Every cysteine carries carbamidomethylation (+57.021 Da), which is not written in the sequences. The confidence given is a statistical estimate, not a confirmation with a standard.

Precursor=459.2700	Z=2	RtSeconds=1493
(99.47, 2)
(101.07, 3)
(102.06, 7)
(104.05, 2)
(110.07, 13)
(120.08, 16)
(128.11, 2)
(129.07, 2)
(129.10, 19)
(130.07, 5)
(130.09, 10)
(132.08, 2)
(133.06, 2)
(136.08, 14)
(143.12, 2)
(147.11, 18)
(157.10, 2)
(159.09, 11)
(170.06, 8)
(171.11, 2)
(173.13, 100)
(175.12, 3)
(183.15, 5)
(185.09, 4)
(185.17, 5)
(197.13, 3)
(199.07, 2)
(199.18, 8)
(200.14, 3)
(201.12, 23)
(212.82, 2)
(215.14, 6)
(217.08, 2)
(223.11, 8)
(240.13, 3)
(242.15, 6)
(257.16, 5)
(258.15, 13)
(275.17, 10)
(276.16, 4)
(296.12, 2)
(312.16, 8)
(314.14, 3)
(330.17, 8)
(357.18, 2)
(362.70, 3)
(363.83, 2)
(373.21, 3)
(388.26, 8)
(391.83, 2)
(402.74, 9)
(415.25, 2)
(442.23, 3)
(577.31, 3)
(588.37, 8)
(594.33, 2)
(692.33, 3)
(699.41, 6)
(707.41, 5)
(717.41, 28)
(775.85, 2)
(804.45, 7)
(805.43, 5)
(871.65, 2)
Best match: SIESIIQK, 0.95
Molecular formula: C40H72N10O14
Error: +2.7 ppm
Intensity explained: 59%
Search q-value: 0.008
Neutral mass: 916.525 Da
Matched peaks: 173.13 a2, 717.41 y6, 201.12 b2, 129.10 y1-18, 147.11 y1, 258.15 y2-17, 130.09 y1-17, 275.17 y2, 588.37 y5, 312.16 b3-18, 388.26 y3, 330.17 b3, 102.06 Imm-E, 242.15 int(IQ), 699.41 y6-18, 257.16 y2-18, 101.07 Imm-Q, 217.08 int(ES), 199.07 int(ES-18)

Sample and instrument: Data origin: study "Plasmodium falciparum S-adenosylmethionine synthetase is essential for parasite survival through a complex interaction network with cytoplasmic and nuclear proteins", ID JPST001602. Experimental condition: organism: Plasmodium falciparum; strain: NF54; extract: streptavidin pull-down of biotinylated proteins; method: nanoLC-MS/MS Orbitrap Exploris 480 DDA positive mode. The peptides result from digestion with trypsin. Acquired with HCD fragmentation.